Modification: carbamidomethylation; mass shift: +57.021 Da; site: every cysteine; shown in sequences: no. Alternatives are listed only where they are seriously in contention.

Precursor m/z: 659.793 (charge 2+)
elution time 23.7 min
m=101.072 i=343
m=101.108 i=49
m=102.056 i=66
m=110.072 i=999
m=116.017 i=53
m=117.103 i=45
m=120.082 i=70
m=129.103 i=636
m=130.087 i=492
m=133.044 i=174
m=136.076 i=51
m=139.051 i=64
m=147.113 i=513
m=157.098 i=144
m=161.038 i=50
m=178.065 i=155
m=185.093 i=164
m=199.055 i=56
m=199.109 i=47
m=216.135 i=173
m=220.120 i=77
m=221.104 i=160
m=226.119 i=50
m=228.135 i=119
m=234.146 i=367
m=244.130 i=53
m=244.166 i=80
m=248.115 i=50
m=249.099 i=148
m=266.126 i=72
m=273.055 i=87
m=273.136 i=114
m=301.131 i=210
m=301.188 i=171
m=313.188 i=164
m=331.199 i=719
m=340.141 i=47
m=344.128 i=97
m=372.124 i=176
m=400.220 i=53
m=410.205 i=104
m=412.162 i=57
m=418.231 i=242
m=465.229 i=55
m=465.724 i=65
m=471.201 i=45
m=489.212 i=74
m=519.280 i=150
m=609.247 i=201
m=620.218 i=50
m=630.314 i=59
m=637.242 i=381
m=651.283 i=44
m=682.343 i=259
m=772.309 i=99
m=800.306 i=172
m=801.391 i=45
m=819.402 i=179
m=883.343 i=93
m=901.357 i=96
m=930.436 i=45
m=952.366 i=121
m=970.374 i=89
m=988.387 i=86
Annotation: no ion series assigned
Peptide: none found
Neutral mass: 1317.571 Da

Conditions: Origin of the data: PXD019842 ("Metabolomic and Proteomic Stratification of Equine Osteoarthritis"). Derived from Equus caballus. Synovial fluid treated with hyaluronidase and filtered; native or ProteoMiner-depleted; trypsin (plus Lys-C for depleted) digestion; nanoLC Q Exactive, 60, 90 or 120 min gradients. Experimental condition: material: synovial fluid; extract: native (no depletion). Cleaved with trypsin. Measurements were performed with Q Exactive as the instrument.